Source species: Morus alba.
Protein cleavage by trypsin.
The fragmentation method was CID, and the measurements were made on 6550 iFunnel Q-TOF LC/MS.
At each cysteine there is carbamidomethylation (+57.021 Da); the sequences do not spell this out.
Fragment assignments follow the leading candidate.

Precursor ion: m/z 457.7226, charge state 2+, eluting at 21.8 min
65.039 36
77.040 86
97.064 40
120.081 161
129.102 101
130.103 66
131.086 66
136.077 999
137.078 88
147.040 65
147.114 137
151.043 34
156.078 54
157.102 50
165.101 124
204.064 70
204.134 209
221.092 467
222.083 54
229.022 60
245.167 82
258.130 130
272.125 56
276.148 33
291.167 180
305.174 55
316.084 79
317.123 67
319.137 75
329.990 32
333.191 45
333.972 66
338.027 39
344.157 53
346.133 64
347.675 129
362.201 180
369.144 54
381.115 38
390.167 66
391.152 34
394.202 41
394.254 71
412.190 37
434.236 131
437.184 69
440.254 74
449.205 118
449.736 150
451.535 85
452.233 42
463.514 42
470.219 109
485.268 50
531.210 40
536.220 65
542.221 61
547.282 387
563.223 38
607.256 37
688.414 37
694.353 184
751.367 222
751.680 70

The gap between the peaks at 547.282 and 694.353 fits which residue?
The two peaks differ by 147.071; this matches phenylalanine (F), residue mass 147.068.

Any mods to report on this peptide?
No, there is none to report.

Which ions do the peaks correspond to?
ion	m/z
y1	147.114
y2	204.134
y3	291.167
y4	362.201
y6	547.282
y7	694.353
y7++	347.675
y8	751.367
b2	221.092
y1-H2O	129.102
b5-NH3	536.220
b6-NH3	607.256
prec-NH3++	449.205
internal GFN	319.137
internal NAAS	344.157
immonium F	120.081
immonium Y	136.077
immonium Y M+1	137.078

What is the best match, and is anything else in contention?
YGFNAASGK
ID confidence: very strong, 99%

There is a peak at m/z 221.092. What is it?
The identity of the m/z 221.092 peak is b2: the first 2 residues (YG), charge 1+.